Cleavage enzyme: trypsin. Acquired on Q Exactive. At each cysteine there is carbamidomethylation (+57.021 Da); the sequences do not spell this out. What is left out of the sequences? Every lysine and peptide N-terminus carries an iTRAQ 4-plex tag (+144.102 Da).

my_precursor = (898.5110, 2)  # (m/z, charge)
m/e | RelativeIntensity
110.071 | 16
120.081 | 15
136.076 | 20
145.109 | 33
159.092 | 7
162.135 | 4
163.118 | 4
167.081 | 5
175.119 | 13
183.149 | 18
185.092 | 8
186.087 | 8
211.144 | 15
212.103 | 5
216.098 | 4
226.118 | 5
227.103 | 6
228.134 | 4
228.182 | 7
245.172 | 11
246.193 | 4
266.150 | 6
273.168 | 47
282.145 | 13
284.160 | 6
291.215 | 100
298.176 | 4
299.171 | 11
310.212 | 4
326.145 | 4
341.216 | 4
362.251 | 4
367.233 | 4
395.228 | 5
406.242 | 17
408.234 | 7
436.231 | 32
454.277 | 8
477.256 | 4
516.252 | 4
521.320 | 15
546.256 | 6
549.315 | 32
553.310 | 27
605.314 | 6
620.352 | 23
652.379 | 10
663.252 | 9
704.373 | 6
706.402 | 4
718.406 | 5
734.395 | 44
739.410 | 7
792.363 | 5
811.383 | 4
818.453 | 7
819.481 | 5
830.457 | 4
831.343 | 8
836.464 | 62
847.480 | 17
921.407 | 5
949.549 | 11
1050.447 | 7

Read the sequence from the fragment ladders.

The precursor's neutral mass is 1795.007 Da, given m/z 898.5110 and charge 2+.

y series from the C-terminal end, starting value H2O + H+ (19.018):
y1 291.215: +272.197 = K(+144.10)
y2 406.242: +115.027 = D
y3 553.310: +147.068 = F
y4 652.379: +99.069 = V
y5 739.410: +87.031 = S
y6 836.464: +97.054 = P
y7 949.549: +113.085 = L/I
Step from the last y ion to MH+: 846.47 = a stretch of undetermined residues

b fragments, read from the N-terminus, starting with one proton (1.007):
b1 273.168: +272.161 = Q with the terminal +144.10
b2 436.231: +163.063 = Y
b3 549.315: +113.084 = L/I
b4 620.352: +71.037 = A
b5 734.395: +114.043 = N
b6 847.480: +113.085 = L/I

With a calculated mass of 1795.012 Da, QYLANLLPSVFDK is the matched peptide. The ladders do not distinguish L from I.

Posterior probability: 0.99
Peaks accounted for: y1 (291.215), y6 (836.464), b1 (273.168), b5 (734.395), intact tag (145.109), b3 (549.315), b2 (436.231), y3 (553.310), b4 (620.352), Y immonium (136.076), internal LP-CO (183.149), y2 (406.242), b6 (847.480), F immonium (120.081), internal LP (211.144), a3 (521.320), a1 (245.172), internal LAN (299.171), y7 (949.549), y4 (652.379), internal AN (186.087), internal PS (185.092), y5 (739.410), y6-H2O (818.453), a2 (408.234), internal PSV (284.160), internal PSVFD (546.256), internal PSV-H2O (266.150), internal PS-H2O (167.081), a6 (819.481), internal NL (228.134), internal LPS (298.176), a5 (706.402), b6-NH3 (830.457), internal NLL (341.216)